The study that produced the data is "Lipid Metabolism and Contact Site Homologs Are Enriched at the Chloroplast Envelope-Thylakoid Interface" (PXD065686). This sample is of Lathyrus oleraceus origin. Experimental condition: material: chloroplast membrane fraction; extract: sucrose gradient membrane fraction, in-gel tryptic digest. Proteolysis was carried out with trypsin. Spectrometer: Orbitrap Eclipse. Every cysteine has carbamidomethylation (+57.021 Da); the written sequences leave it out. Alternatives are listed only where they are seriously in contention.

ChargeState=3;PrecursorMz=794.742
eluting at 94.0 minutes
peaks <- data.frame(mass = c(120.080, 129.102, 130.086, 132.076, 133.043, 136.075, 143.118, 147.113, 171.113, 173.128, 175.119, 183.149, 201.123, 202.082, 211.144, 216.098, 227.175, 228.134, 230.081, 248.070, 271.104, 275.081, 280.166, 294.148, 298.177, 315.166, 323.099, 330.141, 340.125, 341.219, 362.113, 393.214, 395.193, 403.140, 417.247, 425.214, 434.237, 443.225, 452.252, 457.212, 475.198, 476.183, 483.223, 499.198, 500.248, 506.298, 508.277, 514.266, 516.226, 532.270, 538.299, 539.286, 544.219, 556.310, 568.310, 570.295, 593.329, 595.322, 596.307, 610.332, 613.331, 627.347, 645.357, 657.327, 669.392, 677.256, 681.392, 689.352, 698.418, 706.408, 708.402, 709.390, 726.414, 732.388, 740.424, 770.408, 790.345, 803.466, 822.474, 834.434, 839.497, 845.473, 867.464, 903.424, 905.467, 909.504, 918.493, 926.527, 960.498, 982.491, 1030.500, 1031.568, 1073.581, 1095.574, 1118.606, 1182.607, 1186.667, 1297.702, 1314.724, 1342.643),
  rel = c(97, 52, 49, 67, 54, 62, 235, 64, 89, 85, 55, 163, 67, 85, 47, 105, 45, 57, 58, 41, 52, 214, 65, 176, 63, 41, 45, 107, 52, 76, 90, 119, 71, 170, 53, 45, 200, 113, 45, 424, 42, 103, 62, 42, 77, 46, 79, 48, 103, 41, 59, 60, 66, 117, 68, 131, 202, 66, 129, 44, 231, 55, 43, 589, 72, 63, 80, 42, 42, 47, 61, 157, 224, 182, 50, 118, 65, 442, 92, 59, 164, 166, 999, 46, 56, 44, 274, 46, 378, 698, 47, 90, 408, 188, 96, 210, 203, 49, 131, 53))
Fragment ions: 147.113 is y1, 294.148 is y2, 457.212 is y3, 570.295 is y4, 657.327 is y5, 770.408 is y6, 867.464 is y7, 434.237 is y7 2+, 982.491 is y8, 1095.574 is y9, 1182.607 is y10, 1342.643 is y11, 171.113 is b2, 500.248 is b5, 613.331 is b6, 726.414 is b7, 839.497 is b8, 926.527 is b9, 129.102 is y1-H2O, 130.086 is y1-NH3, 393.214 is y3-CH4SO, 506.298 is y4-CH4SO, 593.329 is y5-CH4SO, 706.408 is y6-CH4SO, 803.466 is y7-CH4SO, 918.493 is y8-CH4SO, 539.286 is y9-H2O 2+, 1118.606 is y10-CH4SO, 483.223 is b5-NH3, 595.322 is b6-H2O, 596.307 is b6-NH3, 708.402 is b7-H2O, 709.390 is b7-NH3, 822.474 is b8-NH3, 909.504 is b9-NH3, 143.118 is a2, 698.418 is a7, 173.128 is int. LS-CO, 183.149 is int. PI-CO, 201.123 is int. LS, 202.082 is int. SN, 211.144 is int. PI, 216.098 is int. SQ, 227.175 is int. LL, 228.134 is int. NL, 248.070 is int. CS, 275.081 is int. NC, 280.166 is int. PIS-H2O, 298.177 is int. PIS, 315.166 is int. VSQ, 330.141 is int. SQN, 341.219 is int. NLL, 362.113 is int. SNC, 443.225 is int. SQNL, 475.198 is int. LSNC, 476.183 is int. CSID, 133.043 is immonium C(cam), 136.075 is immonium Y
Peptide call: AVSQNLLLSNCSIDPISIYM[+15.9949]K
How sure: very strong
Monoisotopic mass: 2381.1971 Da
Intensity explained: 70%
Backbone bonds with an ion: 17 of 20
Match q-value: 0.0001
Precursor neutral mass: 2381.204 Da
Stretches of unproven order: A1-V2, S3-N5